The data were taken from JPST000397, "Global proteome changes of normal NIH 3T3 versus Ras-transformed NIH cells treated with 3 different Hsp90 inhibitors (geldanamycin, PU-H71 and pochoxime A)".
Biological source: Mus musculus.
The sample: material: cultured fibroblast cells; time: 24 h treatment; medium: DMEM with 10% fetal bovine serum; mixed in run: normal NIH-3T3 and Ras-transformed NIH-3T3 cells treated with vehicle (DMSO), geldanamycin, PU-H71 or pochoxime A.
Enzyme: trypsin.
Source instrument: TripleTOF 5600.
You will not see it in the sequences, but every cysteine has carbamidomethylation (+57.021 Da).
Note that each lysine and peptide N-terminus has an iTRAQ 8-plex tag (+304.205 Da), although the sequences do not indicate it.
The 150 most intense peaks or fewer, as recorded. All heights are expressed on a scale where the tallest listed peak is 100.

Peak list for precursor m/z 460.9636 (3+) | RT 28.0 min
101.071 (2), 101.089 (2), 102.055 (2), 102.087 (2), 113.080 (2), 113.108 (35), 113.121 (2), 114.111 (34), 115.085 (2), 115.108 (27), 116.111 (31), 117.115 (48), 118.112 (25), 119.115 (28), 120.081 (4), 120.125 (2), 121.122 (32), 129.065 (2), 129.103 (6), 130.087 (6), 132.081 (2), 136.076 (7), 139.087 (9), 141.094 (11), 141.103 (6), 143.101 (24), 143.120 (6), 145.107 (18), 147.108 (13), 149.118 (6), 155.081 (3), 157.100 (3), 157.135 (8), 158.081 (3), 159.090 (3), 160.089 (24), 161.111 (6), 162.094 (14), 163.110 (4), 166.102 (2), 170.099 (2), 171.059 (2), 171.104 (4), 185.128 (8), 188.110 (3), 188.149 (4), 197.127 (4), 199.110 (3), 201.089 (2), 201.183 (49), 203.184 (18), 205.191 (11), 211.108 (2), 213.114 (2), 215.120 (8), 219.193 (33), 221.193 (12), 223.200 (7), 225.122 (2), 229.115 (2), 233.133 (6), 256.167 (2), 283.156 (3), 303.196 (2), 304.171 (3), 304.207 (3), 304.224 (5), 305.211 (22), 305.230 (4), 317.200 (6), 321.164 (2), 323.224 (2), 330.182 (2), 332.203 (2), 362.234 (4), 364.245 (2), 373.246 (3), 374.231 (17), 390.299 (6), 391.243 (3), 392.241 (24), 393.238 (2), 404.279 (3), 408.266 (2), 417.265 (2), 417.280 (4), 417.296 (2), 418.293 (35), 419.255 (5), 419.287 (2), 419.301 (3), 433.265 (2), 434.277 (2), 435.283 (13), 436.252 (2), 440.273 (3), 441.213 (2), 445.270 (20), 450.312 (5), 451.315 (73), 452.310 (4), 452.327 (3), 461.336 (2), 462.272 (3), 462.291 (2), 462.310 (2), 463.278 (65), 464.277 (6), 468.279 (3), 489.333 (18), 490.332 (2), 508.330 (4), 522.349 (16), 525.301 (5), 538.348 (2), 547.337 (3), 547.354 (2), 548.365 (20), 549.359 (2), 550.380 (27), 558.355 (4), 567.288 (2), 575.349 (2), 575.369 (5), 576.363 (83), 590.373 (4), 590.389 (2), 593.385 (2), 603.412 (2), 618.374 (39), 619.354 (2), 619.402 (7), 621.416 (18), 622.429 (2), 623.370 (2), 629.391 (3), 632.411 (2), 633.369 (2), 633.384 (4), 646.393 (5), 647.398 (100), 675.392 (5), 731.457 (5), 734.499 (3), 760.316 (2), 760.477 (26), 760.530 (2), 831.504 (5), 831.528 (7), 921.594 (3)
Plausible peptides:
1. SALALAVK | strong
Molecular formula: C49[13C]14H113N15[15N]2O16
Calculated mass: 1379.8962 Da
Cleavages seen: 7 of 7
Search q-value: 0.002
Protein: Proteasome subunit alpha type-4 (Psma4, Q9R1P0)
Location: 188-195
Protein's organism: Mus musculus
Neutral mass: 1379.869 Da
Order taken from the database: none
Peaks accounted for: b4 = 647.398, b3 = 576.363, y1 = 451.315, b2 = 463.278, reporter = 117.115, reporter = 113.108, reporter = 114.111, reporter = 121.122, reporter = 116.111, reporter = 119.115, reporter = 115.108, y2 = 550.380, b5 = 760.477, reporter = 118.112, b1 = 392.241, cleaved tag = 305.211, b2-18 = 445.270, a3 = 548.365, y3 = 621.416, a2 = 435.283, AL internal = 185.128, b6 = 831.528, a4 = 619.402, b2 iso1 = 464.277, b3-18 = 558.355, y4 = 734.499, b4-18 = 629.391, a1 = 364.245, y3-18 = 603.412, reporter = 113.121